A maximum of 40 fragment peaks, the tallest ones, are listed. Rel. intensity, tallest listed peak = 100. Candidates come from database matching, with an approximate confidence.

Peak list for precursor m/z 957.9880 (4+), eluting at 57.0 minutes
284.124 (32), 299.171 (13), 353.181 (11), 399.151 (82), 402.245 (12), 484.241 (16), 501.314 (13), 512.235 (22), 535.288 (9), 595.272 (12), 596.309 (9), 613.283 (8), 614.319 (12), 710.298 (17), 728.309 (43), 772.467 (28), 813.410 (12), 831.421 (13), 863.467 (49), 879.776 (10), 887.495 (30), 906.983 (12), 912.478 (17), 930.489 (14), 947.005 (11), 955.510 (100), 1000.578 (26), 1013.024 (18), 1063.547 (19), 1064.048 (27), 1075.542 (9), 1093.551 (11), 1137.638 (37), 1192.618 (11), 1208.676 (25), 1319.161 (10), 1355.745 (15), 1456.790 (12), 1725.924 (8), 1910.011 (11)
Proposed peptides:
#1 SGSITSVQAVYVPADDLTDPSPATTFAHLDATVVLNR	firm
Modifications: none; Chemical formula: C168H266N44O58; Error: +0.3 ppm; Cleavages seen: 18 of 36; Protein match: ATP synthase subunit beta (atpD, B6EHG4); Precursor neutral mass: 3827.923 Da; Order not shown by the fragments: S1-A9, P13-L17, P22-T24, A31-V33, L35-R37
Ions assigned: {"284.12": "internal PAD", "299.17": "internal VQA", "353.18": "internal PSPA", "399.15": "internal PADD", "402.25": "y3+", "501.31": "y4+", "512.24": "internal PADDL", "613.28": "internal PADDLT", "614.32": "b7-H2O+", "772.47": "y7+", "813.41": "b9-H2O+", "831.42": "b9+", "863.47": "y16++", "879.78": "y25+++", "887.50": "y8+", "906.98": "y17++", "912.48": "b10-H2O+", "930.49": "b10+", "947.01": "y18-NH3++", "955.51": "y18++", "1000.58": "y9+", "1013.02": "y19++", "1063.55": "y20++", "1064.05": "y20++ 13C", "1075.54": "b11-H2O+", "1093.55": "b11+", "1137.64": "y10+", "1192.62": "b12+", "1208.68": "y11+", "1319.16": "y25++", "1355.75": "y12+", "1456.79": "y13+", "1725.92": "y16+", "1910.01": "y18+"}

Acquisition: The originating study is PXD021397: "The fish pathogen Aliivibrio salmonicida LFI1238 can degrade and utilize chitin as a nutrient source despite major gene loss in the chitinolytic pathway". The origin of the sample is Aliivibrio salmonicida LFI1238. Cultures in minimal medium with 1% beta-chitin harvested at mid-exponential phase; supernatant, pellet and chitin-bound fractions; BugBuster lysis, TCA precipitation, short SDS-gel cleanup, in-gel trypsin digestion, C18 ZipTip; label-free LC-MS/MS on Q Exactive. Proteolysis was carried out with trypsin. Spectra were recorded on Q Exactive using HCD fragmentation.